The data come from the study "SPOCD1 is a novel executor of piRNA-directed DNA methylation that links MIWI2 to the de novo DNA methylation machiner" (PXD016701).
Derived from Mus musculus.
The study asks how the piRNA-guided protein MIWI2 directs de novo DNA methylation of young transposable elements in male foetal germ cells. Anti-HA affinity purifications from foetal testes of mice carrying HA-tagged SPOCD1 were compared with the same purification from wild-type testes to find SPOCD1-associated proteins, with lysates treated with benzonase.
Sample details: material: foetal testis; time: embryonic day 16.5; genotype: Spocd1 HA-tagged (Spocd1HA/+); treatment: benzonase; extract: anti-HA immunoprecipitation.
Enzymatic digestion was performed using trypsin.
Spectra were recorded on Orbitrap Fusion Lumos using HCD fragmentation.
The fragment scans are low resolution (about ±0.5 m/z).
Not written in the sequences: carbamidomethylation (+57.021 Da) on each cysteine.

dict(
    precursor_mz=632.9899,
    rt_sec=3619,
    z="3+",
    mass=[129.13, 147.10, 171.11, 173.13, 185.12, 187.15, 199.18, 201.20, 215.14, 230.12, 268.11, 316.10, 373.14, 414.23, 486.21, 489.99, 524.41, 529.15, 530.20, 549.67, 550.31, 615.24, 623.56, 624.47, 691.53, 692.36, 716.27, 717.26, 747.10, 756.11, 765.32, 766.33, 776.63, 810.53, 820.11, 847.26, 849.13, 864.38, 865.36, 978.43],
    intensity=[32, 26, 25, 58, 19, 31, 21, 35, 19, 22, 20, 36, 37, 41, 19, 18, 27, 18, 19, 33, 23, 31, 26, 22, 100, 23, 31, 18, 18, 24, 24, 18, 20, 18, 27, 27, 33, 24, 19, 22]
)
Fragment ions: 147.10 y(1), 373.14 y(3), 187.15 y(3)^2, 549.67 y(11)^2, 691.53 y(14)^2, 756.11 y(15)^2, 849.13 y(17)^2, 201.20 b(2), 316.10 b(3), 129.13 y(1)-H2O, 529.15 y(5)-H2O, 530.20 y(5)-NH3, 747.10 y(15)-H2O^2, 173.13 a(2)
Peptide call: SLDAEPSVPSAAKPSSPEK 90%
PTMs: none
Molecular formula: C81H133N21O31
Calculated monoisotopic mass: 1895.9476 Da
Error: +0.1 ppm
Matched intensity: 45%
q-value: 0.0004
Species: Mus musculus
Residues the ladder does not order: S1-L2, P6-V8, P9-S16, P17-E18